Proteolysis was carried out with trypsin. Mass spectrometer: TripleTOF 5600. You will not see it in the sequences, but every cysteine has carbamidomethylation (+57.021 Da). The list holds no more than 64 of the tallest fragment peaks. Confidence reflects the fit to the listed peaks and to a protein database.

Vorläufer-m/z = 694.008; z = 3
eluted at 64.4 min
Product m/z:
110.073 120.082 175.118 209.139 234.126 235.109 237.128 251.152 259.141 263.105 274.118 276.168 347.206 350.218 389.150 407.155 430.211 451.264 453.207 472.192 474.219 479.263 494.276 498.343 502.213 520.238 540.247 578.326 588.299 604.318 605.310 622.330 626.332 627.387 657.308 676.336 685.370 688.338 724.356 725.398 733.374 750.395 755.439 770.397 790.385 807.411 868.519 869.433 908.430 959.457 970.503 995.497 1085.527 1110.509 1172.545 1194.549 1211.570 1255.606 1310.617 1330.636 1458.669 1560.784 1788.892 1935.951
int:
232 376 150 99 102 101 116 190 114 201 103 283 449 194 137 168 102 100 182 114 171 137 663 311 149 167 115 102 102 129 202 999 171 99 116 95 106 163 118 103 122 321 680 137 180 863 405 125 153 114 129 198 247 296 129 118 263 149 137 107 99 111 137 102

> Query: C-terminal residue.
Arginine, i.e. R.

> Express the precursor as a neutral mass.
First m/z − 1.00728, then × 3: 2079.002 Da.

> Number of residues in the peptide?
19 residues long.

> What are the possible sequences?
GSFDIIHVTDSTGQQFATR - almost certain

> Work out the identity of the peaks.
imm(H) (110.073) | imm(F) (120.082) | y(1) (175.118) | internal SF (235.109) | internal IH (251.152) | y(2)-NH3 (259.141) | internal FD (263.105) | b(3)-H2O (274.118) | y(2) (276.168) | y(3) (347.206) | internal IHV (350.218) | b(4)-H2O (389.150) | b(4) (407.155) | internal IHVT (451.264) | internal HVTD (453.207) | internal DIIH (479.263) | y(4) (494.276) | b(5) (520.238) | y(5)-H2O (604.318) | y(5)-NH3 (605.310) | y(5) (622.330) | prec-NH3³⁺ (688.338) | y(13)²⁺ (724.356) | y(6)-NH3 (733.374) | y(6) (750.395) | b(7) (770.397) | y(7)-NH3 (790.385) | y(7) (807.411) | b(9) (970.503) | y(9) (995.497) | b(10) (1085.527) | y(10) (1110.509) | b(11) (1172.545) | y(11)-NH3 (1194.549) | y(11) (1211.570) | b(12)-H2O (1255.606) | y(12) (1310.617) | b(13) (1330.636) | b(14) (1458.669) | y(14) (1560.784) | y(16) (1788.892) | y(17) (1935.951)